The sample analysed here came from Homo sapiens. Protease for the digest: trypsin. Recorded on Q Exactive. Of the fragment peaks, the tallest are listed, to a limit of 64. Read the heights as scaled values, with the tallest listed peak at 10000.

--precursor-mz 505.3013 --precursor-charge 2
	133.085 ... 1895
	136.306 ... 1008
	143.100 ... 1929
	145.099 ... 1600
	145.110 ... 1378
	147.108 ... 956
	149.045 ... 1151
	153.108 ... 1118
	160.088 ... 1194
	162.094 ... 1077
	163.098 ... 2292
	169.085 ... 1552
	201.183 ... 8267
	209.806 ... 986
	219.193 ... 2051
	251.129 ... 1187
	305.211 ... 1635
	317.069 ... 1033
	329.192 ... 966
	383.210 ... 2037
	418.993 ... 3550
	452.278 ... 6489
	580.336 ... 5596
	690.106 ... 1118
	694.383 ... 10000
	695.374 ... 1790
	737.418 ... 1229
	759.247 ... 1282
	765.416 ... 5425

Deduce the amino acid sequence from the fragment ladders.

In neutral form, the 2+ precursor at m/z 505.3013 has a mass of 1008.588 Da.

b fragments, read from the N-terminus, starting with one proton (1.007):
b1 452.278: +451.271 = F with the terminal +304.21
b ion 580.336: +128.058 = a mass that would fit Q, or A + G
b ion 694.383: +114.047 = N
b ion 765.416: +71.033 = A
Step from the last b ion to MH+ less water: 226.17 = a gap consistent with L/I + L/I

Combined: (itraq8)-F<128.058>NA<226.17>. These steps give only the mass of each gap.

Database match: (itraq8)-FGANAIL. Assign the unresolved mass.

GA accounts for the 128.058 gap (calc. 128.059).
IL accounts for the 226.17 gap (calc. 226.168).
Total: 1008.591 Da calculated, 1008.588 Da from the precursor.

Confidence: 0.85
Annotated peaks: b4 694.383, b1 452.278, b3 580.336, b5 765.416, tag ion 305.211